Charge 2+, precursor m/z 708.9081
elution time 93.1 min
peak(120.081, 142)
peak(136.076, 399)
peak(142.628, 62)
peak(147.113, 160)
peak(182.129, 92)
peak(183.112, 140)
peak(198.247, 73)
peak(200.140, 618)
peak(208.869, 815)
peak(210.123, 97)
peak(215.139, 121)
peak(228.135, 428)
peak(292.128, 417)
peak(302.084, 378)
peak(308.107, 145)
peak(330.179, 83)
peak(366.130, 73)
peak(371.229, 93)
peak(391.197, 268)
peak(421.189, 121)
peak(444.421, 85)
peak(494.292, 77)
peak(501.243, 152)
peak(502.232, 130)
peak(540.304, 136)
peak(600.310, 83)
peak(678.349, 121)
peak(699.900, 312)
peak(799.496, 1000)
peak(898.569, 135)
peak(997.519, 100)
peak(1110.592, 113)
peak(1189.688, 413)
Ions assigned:
147.113: y1 +K
799.496: y7
898.569: y8 +V
1189.688: y10 +YQ
228.135: b2 +QV
391.197: b3 +Y
371.229: y3-H2O
210.123: b2-H2O
501.243: b4-H2O
502.232: b4-NH3
200.140: a2
699.900: p-H2O 2+
292.128: int(YQ)
540.304: int(PSLIE)
136.076: imm(Y)
Proposed peptide: QVYQVPSLIEIK - 90%
Molecular formula: C66H109N15O19 | Theoretical neutral mass: 1415.8024 Da | Precursor mass error: -0.5 ppm | Bond coverage: 5 of 11 | Species: Liquorilactobacillus hordei | Observed mass: 1415.802 Da | Stretches of unproven order: Q1-V2, P6-I11

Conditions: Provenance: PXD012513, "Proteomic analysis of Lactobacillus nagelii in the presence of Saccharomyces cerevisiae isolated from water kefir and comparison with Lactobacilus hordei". Cleaved with trypsin. Acquired on Q Exactive HF with HCD.